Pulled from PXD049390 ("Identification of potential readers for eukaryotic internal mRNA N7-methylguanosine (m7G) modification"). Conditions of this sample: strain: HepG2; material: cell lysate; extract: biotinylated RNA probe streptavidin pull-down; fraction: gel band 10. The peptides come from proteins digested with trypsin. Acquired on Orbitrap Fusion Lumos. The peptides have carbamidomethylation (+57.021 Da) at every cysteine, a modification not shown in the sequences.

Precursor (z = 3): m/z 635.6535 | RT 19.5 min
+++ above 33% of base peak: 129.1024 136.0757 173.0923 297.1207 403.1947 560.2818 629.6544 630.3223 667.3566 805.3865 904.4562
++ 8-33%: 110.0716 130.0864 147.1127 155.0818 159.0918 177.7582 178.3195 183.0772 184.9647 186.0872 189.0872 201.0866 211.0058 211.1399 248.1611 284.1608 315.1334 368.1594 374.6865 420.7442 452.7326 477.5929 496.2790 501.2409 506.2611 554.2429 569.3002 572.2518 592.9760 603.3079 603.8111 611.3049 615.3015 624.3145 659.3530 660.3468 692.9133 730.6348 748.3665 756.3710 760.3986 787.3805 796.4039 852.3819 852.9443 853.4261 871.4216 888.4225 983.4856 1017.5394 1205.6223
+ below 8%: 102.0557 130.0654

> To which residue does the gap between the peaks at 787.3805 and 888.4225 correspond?
The match is threonine (T): gap 101.0420, residue mass 101.0477.

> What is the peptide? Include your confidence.
EANAWKSTLVGHDTFTK
Certainty: high

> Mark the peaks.
102.0557 a1
110.0716 imm. H
129.1024 y1-H2O
130.0864 y1-NH3
147.1127 y1
159.0918 imm. W
173.0923 a2
183.0772 b2-H2O
186.0872 int(AN)
189.0872 int(ST)
201.0866 b2
248.1611 y2
297.1207 b3-H2O
315.1334 b3
368.1594 b4-H2O
374.6865 y6^2+
403.1947 y7^2+
452.7326 y8^2+
496.2790 y4
554.2429 b5-H2O
572.2518 b5
603.3079 y11^2+
611.3049 y5
629.6544 parent-H2O^3+
667.3566 y12^2+
748.3665 y6
760.3986 y13^2+
787.3805 b7
805.3865 y7
852.9443 y15^2+
871.4216 b16-NH3^2+
888.4225 b8
904.4562 y8
983.4856 b9-H2O
1017.5394 y9
1205.6223 y11

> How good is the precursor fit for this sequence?
The calculated m/z comes out at 635.6549, for an error of -2.2 ppm.

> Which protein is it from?
Streptavidin (P22629, Streptomyces avidinii), residues 140 to 156.

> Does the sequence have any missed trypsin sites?
1 missed, following K6.